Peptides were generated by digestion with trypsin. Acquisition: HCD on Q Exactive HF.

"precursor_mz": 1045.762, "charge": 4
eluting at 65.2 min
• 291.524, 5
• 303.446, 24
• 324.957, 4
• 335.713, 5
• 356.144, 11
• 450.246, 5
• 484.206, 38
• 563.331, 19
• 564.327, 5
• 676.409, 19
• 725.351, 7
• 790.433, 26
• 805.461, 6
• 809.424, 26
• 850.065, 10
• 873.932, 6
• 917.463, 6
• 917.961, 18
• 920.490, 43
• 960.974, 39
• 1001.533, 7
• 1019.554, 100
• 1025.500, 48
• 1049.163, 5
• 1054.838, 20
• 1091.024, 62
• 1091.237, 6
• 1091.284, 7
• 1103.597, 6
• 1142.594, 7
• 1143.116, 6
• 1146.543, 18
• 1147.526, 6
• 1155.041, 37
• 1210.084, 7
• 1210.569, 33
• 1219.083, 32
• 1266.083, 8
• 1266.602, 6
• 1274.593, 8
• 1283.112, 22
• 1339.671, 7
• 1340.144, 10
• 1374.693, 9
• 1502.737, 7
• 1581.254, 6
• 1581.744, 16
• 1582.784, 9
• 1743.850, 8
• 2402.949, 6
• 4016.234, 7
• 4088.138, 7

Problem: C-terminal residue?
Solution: R = arginine.

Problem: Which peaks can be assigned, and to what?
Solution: internal PEE = 356.144; b_4+ = 450.246; internal PEEQ = 484.206; b_5+ = 563.331; b_6+ = 676.409; internal PEEQLQ = 725.351; y_6+ = 790.433; b_7+ = 805.461; y_14++ = 809.424; y_15++ = 873.932; y_16++ = 917.463; b_8+ = 920.490; y_17++ = 960.974; b_9-H2O+ = 1001.533; b_9+ = 1019.554; y_18++ = 1025.500; y_19++ = 1091.024; y_20-NH3++ = 1146.543; y_20++ = 1155.041; y_21-H2O++ = 1210.084; y_21-NH3++ = 1210.569; y_21++ = 1219.083; y_22-NH3++ = 1274.593; y_22++ = 1283.112; y_23++ = 1339.671; b_12+ = 1374.693; b_13+ = 1502.737; y_27++ = 1581.254; y_27++ 13C = 1581.744

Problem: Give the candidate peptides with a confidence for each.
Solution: HAQLLLEDVPEEQLQQQMESSEPVVTSQTDTRMNLR [99%]

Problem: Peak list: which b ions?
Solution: b4, b5, b6, b7, b8, b9, b12 and b13.

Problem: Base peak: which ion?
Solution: At m/z 1019.554 the ion is b_9+, which denotes the first 9 residues (HAQLLLEDV), charge 1+.

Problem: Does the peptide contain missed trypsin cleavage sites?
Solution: 1 missed: after R32.

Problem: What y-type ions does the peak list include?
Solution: y6, y14, y15, y16, y17, y18, y19, y20, y21, y22, y23 and y27.